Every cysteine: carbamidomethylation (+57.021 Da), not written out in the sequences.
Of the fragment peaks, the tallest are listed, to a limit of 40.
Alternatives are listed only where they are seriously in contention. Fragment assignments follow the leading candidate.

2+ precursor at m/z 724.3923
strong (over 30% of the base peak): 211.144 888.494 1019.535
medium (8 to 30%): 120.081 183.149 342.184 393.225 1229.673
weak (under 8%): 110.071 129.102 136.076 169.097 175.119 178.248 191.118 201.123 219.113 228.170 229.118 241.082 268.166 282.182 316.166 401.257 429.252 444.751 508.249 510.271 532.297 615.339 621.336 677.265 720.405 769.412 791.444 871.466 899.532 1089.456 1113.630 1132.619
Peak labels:
175.119,y1
393.225,y3
508.249,y4
621.336,y5
720.405,y6
791.444,y7
888.494,y8
444.751,y8^2
1019.535,y9
510.271,y9^2
1132.619,y10
1229.673,y11
615.339,y11^2
219.113,b2
316.166,b3
429.252,b4
871.466,y8-NH3
191.118,a2
401.257,a4
169.097,internal AP
183.149,internal PI-CO
201.123,internal ID-CO
211.144,internal PI
229.118,internal ID
268.166,internal PAV
282.182,internal API
342.184,internal PIM
120.081,immonium F
Best candidate: FAPIMPAVIDFAR - confident
Formula: C69H106N16O16S | Calculated monoisotopic mass: 1446.7693 Da | Precursor mass error: +0.5 ppm | Intensity explained: 92% | Bonds covered: 10 of 12 | Residues whose order the peaks leave open: F1-A2, F11-A12

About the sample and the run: The analysed material came from Moorella thermoacetica ATCC 39073. Sample conditions: strain: ATCC 39073. The sample was digested using trypsin. Fragmentation: HCD; instrument: Orbitrap Fusion Lumos.